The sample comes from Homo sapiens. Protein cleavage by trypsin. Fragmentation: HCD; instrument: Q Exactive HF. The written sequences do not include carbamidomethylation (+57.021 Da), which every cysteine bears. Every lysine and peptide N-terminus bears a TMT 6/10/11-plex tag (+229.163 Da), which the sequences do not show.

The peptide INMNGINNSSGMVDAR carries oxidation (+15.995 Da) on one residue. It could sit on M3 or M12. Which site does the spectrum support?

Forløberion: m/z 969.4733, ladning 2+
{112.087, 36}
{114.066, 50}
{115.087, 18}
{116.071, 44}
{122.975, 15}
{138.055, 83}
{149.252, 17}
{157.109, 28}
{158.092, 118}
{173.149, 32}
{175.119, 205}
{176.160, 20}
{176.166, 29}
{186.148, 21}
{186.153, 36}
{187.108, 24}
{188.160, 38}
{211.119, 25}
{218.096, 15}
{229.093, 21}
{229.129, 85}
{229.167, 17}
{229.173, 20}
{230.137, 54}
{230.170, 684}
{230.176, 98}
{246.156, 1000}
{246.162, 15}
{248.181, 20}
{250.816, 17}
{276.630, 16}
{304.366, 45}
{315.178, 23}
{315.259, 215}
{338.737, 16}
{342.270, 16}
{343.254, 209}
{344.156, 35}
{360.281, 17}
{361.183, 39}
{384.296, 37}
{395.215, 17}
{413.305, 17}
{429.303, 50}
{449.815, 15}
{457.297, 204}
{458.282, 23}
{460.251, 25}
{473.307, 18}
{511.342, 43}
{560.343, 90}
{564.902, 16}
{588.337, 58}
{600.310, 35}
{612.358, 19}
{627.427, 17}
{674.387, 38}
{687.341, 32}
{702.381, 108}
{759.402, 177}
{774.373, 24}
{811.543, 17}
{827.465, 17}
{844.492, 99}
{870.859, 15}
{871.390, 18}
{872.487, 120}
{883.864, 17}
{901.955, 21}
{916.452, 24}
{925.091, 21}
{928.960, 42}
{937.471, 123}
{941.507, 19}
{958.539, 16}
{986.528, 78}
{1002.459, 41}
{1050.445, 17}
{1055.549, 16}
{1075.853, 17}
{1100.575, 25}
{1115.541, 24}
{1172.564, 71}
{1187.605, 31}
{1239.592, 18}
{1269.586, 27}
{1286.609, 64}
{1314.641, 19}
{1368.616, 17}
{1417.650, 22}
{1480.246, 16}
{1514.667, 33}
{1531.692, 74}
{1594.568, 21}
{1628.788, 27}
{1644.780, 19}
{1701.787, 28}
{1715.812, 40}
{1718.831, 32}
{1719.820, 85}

The modification is placed on M12, which gives INMNGINNSSGM[Oxidation]VDAR. A fit to b4 at 702.381, b5 at 759.402 and b6 at 872.487 is obtained with M12 and not with M3.

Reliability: confident
Interpreted peaks: y1 175.119; y2 246.156; y3 361.183; y4 460.251; b1 343.254; b2 457.297; b3 588.337; b4 702.381; b5 759.402; b6 872.487; b7 986.528; b8 1100.575; b9 1187.605; y1-H2O 157.109; y1-NH3 158.092; y2-NH3 229.129; y3-NH3 344.156; y6-CH4SO 600.310; y7-CH4SO 687.341; y8-CH4SO 774.373; y10-CH4SO 1002.459; y11-CH4SO 1115.541; y12-CH4SO 1172.564; y13-CH4SO 1286.609; y14-CH4SO 1417.650; y15-CH4SO 1531.692; b11-NH3 1314.641; b14-CH4SO 1628.788; a1 315.259; a2 429.303; a3 560.343; a4 674.387; a6 844.492; a7 958.539; precursor-CH4SO^2+ 937.471; internal NN 229.093; imm. R-NH3 112.087; tag ion 230.170